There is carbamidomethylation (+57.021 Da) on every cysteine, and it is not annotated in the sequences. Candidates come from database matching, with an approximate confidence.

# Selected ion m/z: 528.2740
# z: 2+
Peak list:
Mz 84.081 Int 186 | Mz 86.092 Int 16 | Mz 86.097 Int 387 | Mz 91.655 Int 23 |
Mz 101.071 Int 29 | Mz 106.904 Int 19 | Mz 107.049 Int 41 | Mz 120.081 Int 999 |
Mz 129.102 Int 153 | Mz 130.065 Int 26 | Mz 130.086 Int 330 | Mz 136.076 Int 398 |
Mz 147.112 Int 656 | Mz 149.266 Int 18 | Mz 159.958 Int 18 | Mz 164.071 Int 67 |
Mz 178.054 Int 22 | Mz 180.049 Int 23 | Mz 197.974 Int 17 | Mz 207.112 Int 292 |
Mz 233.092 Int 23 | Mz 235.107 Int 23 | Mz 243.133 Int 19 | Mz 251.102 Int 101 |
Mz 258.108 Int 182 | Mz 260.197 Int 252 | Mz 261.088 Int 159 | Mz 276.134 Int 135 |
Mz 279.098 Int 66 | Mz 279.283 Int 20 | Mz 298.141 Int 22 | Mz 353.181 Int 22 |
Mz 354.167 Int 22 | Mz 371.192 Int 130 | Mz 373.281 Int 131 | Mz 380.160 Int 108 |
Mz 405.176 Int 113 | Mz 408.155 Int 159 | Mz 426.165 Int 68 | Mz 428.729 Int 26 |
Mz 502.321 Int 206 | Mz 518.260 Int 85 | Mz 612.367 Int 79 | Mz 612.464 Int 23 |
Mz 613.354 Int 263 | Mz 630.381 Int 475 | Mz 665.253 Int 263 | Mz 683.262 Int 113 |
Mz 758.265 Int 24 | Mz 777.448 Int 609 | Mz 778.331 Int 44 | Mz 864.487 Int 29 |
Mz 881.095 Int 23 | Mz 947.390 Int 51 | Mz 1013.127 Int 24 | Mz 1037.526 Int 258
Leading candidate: (fo)-YSFQELIK (prob. 75%) or YS(fo)FQELIK (prob. 15%)
Precursor neutral mass: 1054.533 Da
Peaks accounted for (first sequence): 84.081 -> imm(K-NH3); 86.097 -> imm(L/I); 101.071 -> imm(Q); 120.081 -> imm(F); 129.102 -> y1-H2O; 130.086 -> y1-NH3; 136.076 -> imm(Y); 147.112 -> y1; 164.071 -> a1; 207.112 -> internal SF-CO; 235.107 -> internal SF; 243.133 -> internal EL; 251.102 -> a2; 258.108 -> internal QE; 260.197 -> y2; 261.088 -> b2-H2O; 276.134 -> internal FQ; 279.098 -> b2; 353.181 -> internal QEL-H2O; 371.192 -> internal QEL; 373.281 -> y3; 405.176 -> internal FQE; 408.155 -> b3-H2O; 426.165 -> b3; 502.321 -> y4; 518.260 -> internal FQEL; 612.367 -> y5-H2O; 613.354 -> y5-NH3; 630.381 -> y5; 665.253 -> b5-H2O; 683.262 -> b5; 777.448 -> y6; 778.331 -> b6-H2O; 864.487 -> y7

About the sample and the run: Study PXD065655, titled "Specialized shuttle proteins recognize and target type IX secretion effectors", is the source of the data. The analysed material came from Flavobacterium johnsoniae. Experimental condition: strain: CJ1827 (streptomycin-resistant derivative of ATCC 17061); material: cell lysate; medium: Casitone Yeast Extract (CYE); extract: anti-GFP co-immunoprecipitation after DSSO cross-linking. The proteins underwent trypsin digestion. The instrument used was Q Exactive Plus. These are deconvoluted peaks, so an ion of higher charge, the precursor included, can appear at its 1+ m/z.